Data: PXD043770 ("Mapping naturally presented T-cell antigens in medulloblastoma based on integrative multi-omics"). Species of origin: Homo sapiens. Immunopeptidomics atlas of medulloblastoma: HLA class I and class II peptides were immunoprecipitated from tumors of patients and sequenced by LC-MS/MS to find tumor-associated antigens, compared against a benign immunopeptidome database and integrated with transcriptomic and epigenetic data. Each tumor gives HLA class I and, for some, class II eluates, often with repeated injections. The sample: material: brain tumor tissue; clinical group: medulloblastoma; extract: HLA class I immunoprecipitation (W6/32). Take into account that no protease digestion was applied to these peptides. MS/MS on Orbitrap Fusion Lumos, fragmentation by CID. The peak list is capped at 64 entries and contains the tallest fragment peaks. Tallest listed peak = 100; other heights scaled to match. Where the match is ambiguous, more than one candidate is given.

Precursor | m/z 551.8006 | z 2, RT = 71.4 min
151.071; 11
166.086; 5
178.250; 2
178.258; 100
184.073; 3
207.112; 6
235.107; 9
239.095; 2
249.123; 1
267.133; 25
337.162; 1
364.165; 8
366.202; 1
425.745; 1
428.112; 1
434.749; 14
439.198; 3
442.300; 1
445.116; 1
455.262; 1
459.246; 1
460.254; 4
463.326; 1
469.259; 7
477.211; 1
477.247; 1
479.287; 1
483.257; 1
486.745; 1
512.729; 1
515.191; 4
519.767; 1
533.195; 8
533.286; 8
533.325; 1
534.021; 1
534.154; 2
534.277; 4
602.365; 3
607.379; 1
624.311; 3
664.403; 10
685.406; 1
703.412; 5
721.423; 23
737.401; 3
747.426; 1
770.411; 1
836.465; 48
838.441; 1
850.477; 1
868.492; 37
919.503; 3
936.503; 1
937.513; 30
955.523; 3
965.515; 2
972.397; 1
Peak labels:
b8	836.47
y8	868.49
b9	937.51
y2	267.13
y7	721.42
y8^2+	434.75
y6	664.40
b2	235.11
b3-H2O	364.17
b9^2+	469.26
a2	207.11
y1	166.09
y7-H2O	703.41
b9-H2O^2+	460.25
b4	439.20
b9-H2O	919.50
y9	955.52
b7	737.40
b6	624.31
y8-H2O	850.48
y3	366.20
y5	607.38
y4	479.29
y8-H2O^2+	425.75
y2-H2O	249.12
int KLVT	442.30
Possible sequences:
#1 FSFGGKLVTF (confident, 99%)
Modifications: none; Elemental formula: C55H79N11O13; Theoretical neutral mass: 1101.5859 Da; Bond coverage: 9 of 9; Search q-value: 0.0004; Protein: Protein transport protein Sec31A (SEC31A, O94979); Position in protein: 398-407; Protein's organism: Homo sapiens; Observed mass: 1101.587 Da; Stretches of unproven order: none